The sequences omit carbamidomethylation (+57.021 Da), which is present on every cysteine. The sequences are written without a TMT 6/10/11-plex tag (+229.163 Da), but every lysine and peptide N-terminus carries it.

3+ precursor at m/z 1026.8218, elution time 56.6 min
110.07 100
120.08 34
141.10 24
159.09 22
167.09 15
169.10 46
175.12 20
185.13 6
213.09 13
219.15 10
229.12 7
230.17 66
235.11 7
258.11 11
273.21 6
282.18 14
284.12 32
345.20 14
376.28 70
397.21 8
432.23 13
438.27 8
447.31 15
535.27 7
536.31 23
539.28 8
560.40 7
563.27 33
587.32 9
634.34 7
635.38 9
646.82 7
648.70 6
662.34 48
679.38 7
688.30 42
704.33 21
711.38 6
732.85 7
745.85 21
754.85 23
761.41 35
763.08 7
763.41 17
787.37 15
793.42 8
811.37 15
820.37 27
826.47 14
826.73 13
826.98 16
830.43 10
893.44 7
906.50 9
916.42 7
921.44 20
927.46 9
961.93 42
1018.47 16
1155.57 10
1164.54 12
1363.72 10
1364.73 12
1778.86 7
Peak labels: 175.12 = y1; 679.38 = y5; 793.42 = y6; 906.50 = y7; 1363.72 = y12; 345.20 = b1; 432.23 = b2; 563.27 = b3; 662.34 = b4; 761.41 = b5; 921.44 = b6; 1164.54 = b8; 535.27 = a3; 634.34 = a4; 893.44 = a6; 110.07 = immonium H; 159.09 = immonium W; 230.17 = tag ion; 1364.73 = y12 M+1
Potential peptides: {"DSMVVCWGHPDSDGGSE(+14.02)IINYIVER": 0.80, "none of these": 0.20}

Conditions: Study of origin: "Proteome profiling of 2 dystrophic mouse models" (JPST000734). Organism of origin: Mus musculus. Recorded for this sample: strain: C57BL/6 background; material: tibialis anterior muscle; health: mixed: healthy and Duchenne muscular dystrophy models; multiplexed genotypes: wild type, mdx, mdx52 (3 mice each); fraction: IEF fraction 23. Digest: trypsin. Spectra from Q Exactive, fragmentation method HCD.